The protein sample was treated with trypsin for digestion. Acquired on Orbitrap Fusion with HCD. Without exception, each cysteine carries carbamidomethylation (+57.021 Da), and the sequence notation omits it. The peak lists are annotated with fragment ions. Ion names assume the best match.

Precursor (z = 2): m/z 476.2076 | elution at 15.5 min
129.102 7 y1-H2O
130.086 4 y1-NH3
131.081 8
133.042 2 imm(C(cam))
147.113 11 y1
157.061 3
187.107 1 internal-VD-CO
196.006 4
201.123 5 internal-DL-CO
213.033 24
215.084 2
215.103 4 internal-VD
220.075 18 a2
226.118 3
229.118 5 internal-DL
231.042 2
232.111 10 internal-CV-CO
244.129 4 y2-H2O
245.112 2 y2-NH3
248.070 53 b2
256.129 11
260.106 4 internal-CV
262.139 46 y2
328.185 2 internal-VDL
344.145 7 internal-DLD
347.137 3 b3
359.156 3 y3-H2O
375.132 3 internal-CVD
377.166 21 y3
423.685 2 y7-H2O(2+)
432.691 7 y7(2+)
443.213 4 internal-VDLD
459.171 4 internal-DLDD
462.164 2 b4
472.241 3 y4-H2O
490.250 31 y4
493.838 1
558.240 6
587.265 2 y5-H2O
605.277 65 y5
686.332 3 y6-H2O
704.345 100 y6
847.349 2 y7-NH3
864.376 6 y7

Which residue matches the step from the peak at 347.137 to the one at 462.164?
The two peaks differ by 115.027; this matches aspartate (D), residue mass 115.027.

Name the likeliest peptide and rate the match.
SCVDLDDK
Confidence: 0.99

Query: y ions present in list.
y1, y2, y3, y4, y5, y6 and y7.

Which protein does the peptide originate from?
Receptor tyrosine-protein kinase erbB-2 (ERBB2, P04626), residues 633 to 640.

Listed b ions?
b2, b3 and b4.

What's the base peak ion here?
At m/z 704.345: y6, corresponding to the last 6 residues (VDLDDK), charge 1+.